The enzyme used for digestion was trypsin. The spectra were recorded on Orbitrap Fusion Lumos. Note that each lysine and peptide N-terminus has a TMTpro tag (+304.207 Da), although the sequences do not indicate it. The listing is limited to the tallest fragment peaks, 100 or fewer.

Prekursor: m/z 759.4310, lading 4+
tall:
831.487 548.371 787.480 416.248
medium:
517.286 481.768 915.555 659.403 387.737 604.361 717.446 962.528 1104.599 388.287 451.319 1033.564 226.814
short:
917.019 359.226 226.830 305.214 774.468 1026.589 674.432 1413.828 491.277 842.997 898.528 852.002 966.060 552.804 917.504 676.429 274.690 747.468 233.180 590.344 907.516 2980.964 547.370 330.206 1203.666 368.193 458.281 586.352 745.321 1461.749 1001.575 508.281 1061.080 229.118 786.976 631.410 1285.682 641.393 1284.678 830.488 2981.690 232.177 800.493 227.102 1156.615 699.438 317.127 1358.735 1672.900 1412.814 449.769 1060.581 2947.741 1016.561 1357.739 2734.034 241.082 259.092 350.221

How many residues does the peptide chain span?
21 residues.

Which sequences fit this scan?
GEILGGMAAVEQ[+0.9840]PEKPAAQPK
Assignment confidence: secure
Also possible: none close

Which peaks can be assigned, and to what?
227.10	Q[+0.9840]P internal
229.12	VE internal
241.08	EQ[+0.9840]-H2O internal
259.09	EQ[+0.9840] internal
274.69	y2^2
305.21	tag ion
317.13	GGMA internal
330.21	y3-NH3^2
368.19	PAAQ internal
449.77	y6-NH3^2
451.32	y1
458.28	y6^2
491.28	b2
548.37	y2
586.35	b3-H2O
604.36	b3
659.40	y3-NH3
674.43	y7^2
676.43	y3
699.44	b4-H2O
717.45	b4
747.47	y4
774.47	b5
787.48	y9^2
831.49	b6
843.00	y10-H2O^2
852.00	y10^2
898.53	y6-NH3
907.52	y11-H2O^2
915.56	y6
962.53	b7
966.06	y12^2
1001.58	y13^2
1033.56	b8
1060.58	b15^2
1061.08	b15^2 isotope
1104.60	b9
1203.67	b10
1461.75	b12